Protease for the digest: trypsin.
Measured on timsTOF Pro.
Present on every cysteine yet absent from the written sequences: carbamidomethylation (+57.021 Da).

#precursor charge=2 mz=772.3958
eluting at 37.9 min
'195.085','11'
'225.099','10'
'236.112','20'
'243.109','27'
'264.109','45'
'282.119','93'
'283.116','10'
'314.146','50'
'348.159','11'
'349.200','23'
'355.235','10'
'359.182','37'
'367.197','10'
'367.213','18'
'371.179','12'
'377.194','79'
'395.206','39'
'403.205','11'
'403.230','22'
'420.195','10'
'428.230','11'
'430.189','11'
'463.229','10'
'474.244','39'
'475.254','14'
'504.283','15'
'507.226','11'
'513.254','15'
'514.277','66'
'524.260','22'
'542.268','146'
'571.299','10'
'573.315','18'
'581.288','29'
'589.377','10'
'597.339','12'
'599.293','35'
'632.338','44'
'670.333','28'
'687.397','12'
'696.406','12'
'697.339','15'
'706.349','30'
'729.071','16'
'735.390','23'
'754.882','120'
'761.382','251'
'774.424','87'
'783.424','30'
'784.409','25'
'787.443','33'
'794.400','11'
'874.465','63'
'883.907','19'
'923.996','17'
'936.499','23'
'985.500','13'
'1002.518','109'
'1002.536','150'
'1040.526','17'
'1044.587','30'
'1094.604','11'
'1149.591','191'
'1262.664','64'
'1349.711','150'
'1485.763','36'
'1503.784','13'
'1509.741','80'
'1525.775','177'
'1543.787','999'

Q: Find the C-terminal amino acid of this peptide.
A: Arginine, i.e. R.

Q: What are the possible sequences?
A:
- GHSIFGAIEQTVER, 0.99

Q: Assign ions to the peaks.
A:
403.230	y3+
504.283	y4+
632.338	y5+
761.382	y6+
874.465	y7+
1002.518	y9+
1149.591	y10+
1262.664	y11+
1349.711	y12+
195.085	b2+
282.119	b3+
395.206	b4+
542.268	b5+
599.293	b6+
670.333	b7+
783.424	b8+
1040.526	b10+
985.500	y9-NH3+
264.109	b3-H2O+
377.194	b4-H2O+
524.260	b5-H2O+
581.288	b6-H2O+
367.213	a4+
514.277	a5+
571.299	a6+
1543.787	prec+

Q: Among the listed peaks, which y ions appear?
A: y3, y4, y5, y6, y7, y9, y10, y11 and y12.

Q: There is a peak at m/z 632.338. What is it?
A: The peak at m/z 632.338 comes from y5+, that is, the last 5 residues (QTVER), charge 1+.

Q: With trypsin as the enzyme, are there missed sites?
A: No.